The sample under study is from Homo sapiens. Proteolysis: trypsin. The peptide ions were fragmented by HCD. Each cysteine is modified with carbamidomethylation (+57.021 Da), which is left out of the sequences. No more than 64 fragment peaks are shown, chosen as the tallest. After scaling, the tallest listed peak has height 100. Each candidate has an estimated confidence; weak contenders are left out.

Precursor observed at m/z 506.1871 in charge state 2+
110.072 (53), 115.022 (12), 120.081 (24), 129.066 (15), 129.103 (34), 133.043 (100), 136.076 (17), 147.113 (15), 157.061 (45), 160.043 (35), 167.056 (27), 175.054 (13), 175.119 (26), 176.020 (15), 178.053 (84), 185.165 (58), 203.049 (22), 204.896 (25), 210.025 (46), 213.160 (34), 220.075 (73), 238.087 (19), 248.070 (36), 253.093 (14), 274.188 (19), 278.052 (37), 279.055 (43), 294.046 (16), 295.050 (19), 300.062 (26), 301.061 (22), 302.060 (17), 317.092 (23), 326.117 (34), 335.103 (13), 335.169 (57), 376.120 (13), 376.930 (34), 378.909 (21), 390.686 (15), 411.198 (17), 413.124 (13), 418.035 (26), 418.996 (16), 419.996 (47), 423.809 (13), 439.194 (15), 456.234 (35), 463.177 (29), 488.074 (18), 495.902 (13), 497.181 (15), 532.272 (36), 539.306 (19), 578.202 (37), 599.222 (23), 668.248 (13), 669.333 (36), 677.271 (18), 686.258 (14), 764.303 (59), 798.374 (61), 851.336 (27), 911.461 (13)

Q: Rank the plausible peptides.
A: CSSVDHCF
Confidence in the match: 0.99

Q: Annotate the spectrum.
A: 110.072 (imm(H)) | 120.081 (imm(F)) | 133.043 (a(1)) | 220.075 (a(2)) | 248.070 (b(2)) | 317.092 (b(3)-H2O) | 326.117 (y(2)) | 335.103 (b(3)) | 413.124 (DHC internal) | 439.194 (SVDH internal) | 463.177 (y(3)) | 497.181 (p-H2O++) | 578.202 (y(4)) | 668.248 (b(6)-H2O) | 677.271 (y(5)) | 686.258 (b(6)) | 764.303 (y(6)) | 851.336 (y(7))

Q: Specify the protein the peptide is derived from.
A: Zinc finger protein 318 (ZNF318, Q5VUA4), residues 657 to 664.

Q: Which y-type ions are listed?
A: y2, y3, y4, y5, y6 and y7.

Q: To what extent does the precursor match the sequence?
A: Against the calculated m/z of 506.1866, the error is +1.0 ppm.